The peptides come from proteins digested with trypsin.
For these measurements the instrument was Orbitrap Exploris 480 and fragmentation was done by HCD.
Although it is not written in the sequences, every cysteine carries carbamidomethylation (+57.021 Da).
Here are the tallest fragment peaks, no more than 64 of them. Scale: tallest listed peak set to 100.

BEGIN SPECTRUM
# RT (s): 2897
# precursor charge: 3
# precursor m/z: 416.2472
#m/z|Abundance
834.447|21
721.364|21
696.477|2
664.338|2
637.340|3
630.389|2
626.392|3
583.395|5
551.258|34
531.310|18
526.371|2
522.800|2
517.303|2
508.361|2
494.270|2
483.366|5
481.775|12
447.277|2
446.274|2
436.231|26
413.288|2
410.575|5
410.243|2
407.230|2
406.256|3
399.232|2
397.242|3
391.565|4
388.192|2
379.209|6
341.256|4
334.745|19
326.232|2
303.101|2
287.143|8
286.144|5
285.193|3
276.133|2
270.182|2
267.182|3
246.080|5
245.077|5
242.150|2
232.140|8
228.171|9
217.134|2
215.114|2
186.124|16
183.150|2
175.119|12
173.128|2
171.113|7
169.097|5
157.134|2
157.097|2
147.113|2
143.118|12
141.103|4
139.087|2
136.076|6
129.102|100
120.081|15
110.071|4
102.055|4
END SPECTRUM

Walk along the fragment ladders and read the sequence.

The precursor ion at m/z 416.2472 carries charge 3+, so its neutral mass is 1245.720 Da.

y series | from C-terminus | start H2O + H+ (19.018):
y1 175.119: +156.101 = R
y2 232.140: +57.021 = G
y3 379.209: +147.069 = F
y4 436.231: +57.022 = G
y5 551.258: +115.027 = perhaps D
y6 664.338: +113.080 = L/I
y7 721.364: +57.026 = G
y8 834.447: +113.083 = L/I
Last y -> MH+ (whole peptide): 412.28 = an unresolved gap

b series, N-terminal end first, starting from the mass of a proton (1.007):
b2 186.124: +185.117 = a gap consistent with G + K
b3 285.193: +99.069 = V
b4 413.288: +128.095 = K
b5 526.371: +113.083 = L/I
b6 583.395: +57.024 = G
b7 696.477: +113.082 = L/I

Result: <185.117>VKLGL<115.027>GFGR, incomplete where a mass is shown. Leu and Ile weigh the same, so both are written L.

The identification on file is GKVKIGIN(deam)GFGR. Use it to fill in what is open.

185.117 = GK (calculated 185.116)
115.027 = N(deam) (calculated 115.027)
Total: 1245.719 Da calculated, 1245.720 Da from the precursor.

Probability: 99%
Fragment matches: 120.081 -> Imm-F | 143.118 -> internal IG-CO | 169.097 -> b_2-NH3 | 171.113 -> internal IG | 175.119 -> y_1 | 186.124 -> b_2 | 215.114 -> y_2-NH3 | 228.171 -> internal KV | 232.140 -> y_2 | 267.182 -> b_3-H2O | 276.133 -> y_5++ | 285.193 -> b_3 | 341.256 -> internal VKI | 379.209 -> y_3 | 397.242 -> y_11+++ | 406.256 -> b_8++ | 410.243 -> precursor-H2O+++ | 410.575 -> precursor-NH3+++ | 413.288 -> b_4 | 436.231 -> y_4 | 481.775 -> y_9++ | 508.361 -> b_5-H2O | 522.800 -> y_10-NH3++ | 526.371 -> b_5 | 531.310 -> y_10++ | 551.258 -> y_5 | 583.395 -> b_6 | 664.338 -> y_6 | 696.477 -> b_7 | 721.364 -> y_7 | 834.447 -> y_8